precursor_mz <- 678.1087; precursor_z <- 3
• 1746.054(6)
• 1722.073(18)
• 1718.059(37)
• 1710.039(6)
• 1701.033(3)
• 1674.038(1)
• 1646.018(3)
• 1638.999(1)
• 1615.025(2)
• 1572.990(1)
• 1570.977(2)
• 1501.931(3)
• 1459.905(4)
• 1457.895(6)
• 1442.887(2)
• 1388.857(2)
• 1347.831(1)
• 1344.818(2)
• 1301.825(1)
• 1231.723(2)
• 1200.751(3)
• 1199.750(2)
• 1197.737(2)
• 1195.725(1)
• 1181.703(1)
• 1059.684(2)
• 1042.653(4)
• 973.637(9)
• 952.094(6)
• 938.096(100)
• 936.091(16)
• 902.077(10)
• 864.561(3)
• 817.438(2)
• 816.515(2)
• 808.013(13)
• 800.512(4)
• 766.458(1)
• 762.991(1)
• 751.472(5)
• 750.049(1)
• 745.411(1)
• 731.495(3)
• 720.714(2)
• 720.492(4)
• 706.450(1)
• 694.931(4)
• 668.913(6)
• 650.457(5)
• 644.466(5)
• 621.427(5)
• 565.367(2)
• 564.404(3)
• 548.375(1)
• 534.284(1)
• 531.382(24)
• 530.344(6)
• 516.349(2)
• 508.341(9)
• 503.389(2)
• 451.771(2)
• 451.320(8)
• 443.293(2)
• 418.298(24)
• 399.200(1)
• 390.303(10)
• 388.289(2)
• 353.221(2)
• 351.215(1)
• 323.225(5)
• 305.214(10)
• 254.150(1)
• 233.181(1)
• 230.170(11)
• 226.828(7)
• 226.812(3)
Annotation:
y1 +K(tmtpro): 451.32
y2 +G: 508.34
y3 +I: 621.43
y4 +V: 720.49
y7 +PGV: 973.64
y8²⁺ +R: 565.37
y10 +TA: 1301.83
y11 +S: 1388.86
y11²⁺: 694.93
y12 +I: 1501.93
y12²⁺: 751.47
y13 +I: 1615.03
y13²⁺: 808.01
b1 +(tmtpro)-I: 418.30
b2 +I: 531.38
b3 +I: 644.47
b4 +S: 731.50
b7 +TAR: 1059.68
b7²⁺: 530.34
b11²⁺: 706.45
b12²⁺ +I: 762.99
b7-NH3: 1042.65
a1: 390.30
a2: 503.39
int PGV: 254.15
int PGVV: 353.22
tag ion: 305.21
Top hit: (tmtpro)-IIISTARPGVVIGK(tmtpro)
Probability correct: 99%
Other contenders: none in contention
Precursor mass error: -1.1 ppm
Bonds covered: 10 of 13
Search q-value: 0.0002
Protein's organism: Bdellovibrio bacteriovorus
Neutral mass: 2031.304 Da
Residues the ladder does not order: T5-A6, P8-V10

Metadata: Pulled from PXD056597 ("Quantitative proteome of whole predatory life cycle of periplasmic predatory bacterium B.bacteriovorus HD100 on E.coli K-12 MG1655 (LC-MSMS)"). Material from Bdellovibrio bacteriovorus HD100 was analysed. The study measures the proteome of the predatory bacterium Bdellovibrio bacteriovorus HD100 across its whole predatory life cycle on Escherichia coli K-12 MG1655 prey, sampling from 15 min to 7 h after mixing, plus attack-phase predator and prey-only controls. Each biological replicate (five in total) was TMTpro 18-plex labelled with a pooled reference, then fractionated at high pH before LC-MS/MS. Sample details: strain: HD100 and K-12 MG1655; material: cell pellet; genotype: wild type; medium: Ca/HEPES buffer. Protein digestion was performed with trypsin. Acquired on Orbitrap Fusion Lumos.